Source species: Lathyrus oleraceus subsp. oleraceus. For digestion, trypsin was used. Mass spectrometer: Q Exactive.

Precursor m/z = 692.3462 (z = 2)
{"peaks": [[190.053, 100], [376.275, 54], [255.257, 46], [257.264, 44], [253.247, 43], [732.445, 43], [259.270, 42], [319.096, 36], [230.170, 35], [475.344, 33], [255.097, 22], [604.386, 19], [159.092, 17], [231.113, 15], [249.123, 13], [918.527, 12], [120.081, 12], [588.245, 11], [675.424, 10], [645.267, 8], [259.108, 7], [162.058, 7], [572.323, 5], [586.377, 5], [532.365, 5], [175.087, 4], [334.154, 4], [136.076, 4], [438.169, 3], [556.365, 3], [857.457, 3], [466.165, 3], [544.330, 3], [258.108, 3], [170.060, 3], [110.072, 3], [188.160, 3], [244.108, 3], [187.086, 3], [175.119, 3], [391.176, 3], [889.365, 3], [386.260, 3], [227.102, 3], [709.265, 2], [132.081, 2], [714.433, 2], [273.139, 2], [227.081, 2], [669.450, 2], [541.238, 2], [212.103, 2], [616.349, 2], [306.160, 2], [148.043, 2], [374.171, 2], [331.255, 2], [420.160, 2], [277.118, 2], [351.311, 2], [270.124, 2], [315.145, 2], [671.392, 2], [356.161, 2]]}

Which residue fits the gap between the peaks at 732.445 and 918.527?
Taking the difference yields 186.082, in agreement with tryptophan (W), residue mass 186.079.

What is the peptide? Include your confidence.
(+42.01)-M(+15.99)EFWGAEVK(+229.16)
Confidence: confident, 99%

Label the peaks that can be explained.
y1 376.28, y2 475.34, y3 604.39, y4 675.42, y5 732.45, y6 918.53, b1 190.05, b2 319.10, b3 466.17, b5 709.27, y3-18 586.38, y5-18 714.43, b2-64 255.10, b4-64 588.25, b5-64 645.27, a1 162.06, a3 438.17, WG internal 244.11, EF-28 internal 249.12, GAE internal 258.11, EF-18 internal 259.11, EF internal 277.12, FW-28 internal 306.16, WGA internal 315.15, FW internal 334.15, FWG internal 391.18, F immonium 120.08, W immonium 159.09, cleaved tag 230.17

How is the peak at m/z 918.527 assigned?
m/z 918.527 is labelled y6, which refers to the last 6 residues (WGAEVK), charge 1+.

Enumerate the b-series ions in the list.
b1, b2, b3 and b5.